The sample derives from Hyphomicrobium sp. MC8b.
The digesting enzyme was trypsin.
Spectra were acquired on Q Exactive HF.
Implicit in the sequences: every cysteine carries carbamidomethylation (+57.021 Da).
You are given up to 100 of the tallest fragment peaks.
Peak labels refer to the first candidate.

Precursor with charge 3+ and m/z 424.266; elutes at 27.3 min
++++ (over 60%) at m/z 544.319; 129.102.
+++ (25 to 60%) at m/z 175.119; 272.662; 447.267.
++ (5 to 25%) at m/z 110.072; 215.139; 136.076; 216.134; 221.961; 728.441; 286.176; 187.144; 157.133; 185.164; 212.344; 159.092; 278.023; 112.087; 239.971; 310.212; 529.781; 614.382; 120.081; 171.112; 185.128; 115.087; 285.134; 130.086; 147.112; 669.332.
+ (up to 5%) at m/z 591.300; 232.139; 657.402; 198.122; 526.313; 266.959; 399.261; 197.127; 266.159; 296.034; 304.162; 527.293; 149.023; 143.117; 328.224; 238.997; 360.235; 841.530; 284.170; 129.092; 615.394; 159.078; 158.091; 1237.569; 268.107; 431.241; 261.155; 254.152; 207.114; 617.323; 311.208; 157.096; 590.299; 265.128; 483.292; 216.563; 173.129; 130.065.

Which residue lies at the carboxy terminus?
Arginine, i.e. R.

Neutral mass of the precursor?
First m/z − 1.00728, then × 3: 1269.776 Da.

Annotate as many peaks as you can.
544.32: y5
175.12: y1
272.66: y5^2+
447.27: y4
216.13: b2
728.44: y7
286.18: internal TLA
112.09: R-NH3 immonium
310.21: internal LTL-H2O
614.38: b6
232.14: y2
657.40: y6
198.12: b2-H2O
399.26: internal LTLA
527.29: y5-NH3
328.22: internal LTL
360.24: y3
841.53: y8
158.09: y1-NH3
311.21: b3-H2O

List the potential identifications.
#1 SKLTLAIPSKGR: 95%

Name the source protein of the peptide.
ATP phosphoribosyltransferase (SAMN04488557_2582, A0A1I7NLE0, Hyphomicrobium facile), residues 2 to 13.

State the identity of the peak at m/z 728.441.
It is y7 at m/z 728.441: the last 7 residues (AIPSKGR), charge 1+.

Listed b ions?
b2 and b6.

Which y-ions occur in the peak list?
y1, y2, y3, y4, y5, y6, y7 and y8.